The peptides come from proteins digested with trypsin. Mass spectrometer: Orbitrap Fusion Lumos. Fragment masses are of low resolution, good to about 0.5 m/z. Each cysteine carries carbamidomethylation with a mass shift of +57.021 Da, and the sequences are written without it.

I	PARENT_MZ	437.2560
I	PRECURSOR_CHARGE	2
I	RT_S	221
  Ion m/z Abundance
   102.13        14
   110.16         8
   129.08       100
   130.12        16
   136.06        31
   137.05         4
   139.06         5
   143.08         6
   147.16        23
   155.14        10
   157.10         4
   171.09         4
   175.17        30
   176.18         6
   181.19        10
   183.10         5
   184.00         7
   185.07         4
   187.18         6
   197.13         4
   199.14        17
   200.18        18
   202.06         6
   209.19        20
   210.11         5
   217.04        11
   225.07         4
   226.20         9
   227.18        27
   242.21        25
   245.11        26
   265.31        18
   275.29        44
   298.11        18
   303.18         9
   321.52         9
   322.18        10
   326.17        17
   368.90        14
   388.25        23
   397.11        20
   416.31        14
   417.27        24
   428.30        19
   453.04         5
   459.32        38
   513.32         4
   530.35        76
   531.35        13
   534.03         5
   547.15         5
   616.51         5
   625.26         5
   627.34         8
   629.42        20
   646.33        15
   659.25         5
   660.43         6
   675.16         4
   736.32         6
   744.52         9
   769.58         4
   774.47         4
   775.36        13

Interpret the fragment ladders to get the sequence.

The precursor ion at m/z 437.2560 carries charge 2+, so its neutral mass is 872.497 Da.

Series: y; read from: C-terminus; start: water plus a proton (19.018):
y1 147.16: +128.14 = K/Q
y2 275.29: +128.13 = K/Q
y3 388.25: +112.96 = L/I
y4 459.32: +71.07 = A
y5 530.35: +71.03 = A
y6 629.42: +99.07 = V
y7 744.52: +115.10 = D
MH+ - last y ion: 128.98 = E

EDVAALKK, calculated mass 872.497 Da, is the peptide that was matched. These steps cannot tell L from I or K from Q.

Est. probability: 0.99
Fragment assignments:
  129.08 y1-H2O
  530.35 y5
  275.29 y2
  459.32 y4
  245.11 b2
  388.25 y3
  147.16 y1
  629.42 y6
  397.11 b4-H2O
  428.30 precursor-H2O++
  326.17 b3-H2O
  102.13 a1
  531.35 y5 M+1
  217.04 a2
  744.52 y7
  513.32 y5-NH3